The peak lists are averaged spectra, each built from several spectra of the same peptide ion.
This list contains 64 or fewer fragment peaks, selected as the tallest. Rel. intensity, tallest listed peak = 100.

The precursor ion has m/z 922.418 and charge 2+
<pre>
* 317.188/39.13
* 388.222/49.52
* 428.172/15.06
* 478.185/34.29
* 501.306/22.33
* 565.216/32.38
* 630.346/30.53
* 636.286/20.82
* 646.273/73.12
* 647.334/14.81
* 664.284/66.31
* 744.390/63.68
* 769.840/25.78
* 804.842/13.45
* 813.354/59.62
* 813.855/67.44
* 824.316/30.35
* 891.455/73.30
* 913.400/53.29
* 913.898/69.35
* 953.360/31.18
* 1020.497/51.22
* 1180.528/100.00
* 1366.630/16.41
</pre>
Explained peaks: y3 +AAR at 317.188, y4 +A at 388.222, y5 +I at 501.306, y6 +E at 630.346, y7 +N at 744.390, y8 +F at 891.455, y9 +E at 1020.497, y10 +C[Carbamidomethyl] at 1180.528, y12 +SV at 1366.630, y14^2 +GD at 769.840, y15^2 +S at 813.354, b5 at 478.185, b6 +S at 565.216, b7 +V at 664.284, b8 +C[Carbamidomethyl] at 824.316, b9 +E at 953.360, y15-17^2 at 804.842, b7-18 at 646.273, a7 at 636.286, precursor-18^2 at 913.400, precursor-17^2 at 913.898, y15^2 13C at 813.855
Proposed peptide: AFSGDSVC[Carbamidomethyl]EFNEIAAAR [99%]
Calculated mass: 1842.8207 Da; Explained intensity: 97%; Bonds covered: 12 of 16; Stretches of unproven order: A1-F2, G4-D5, A15-R17

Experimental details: The sample was taken from Zea mays. Fragmentation | CID.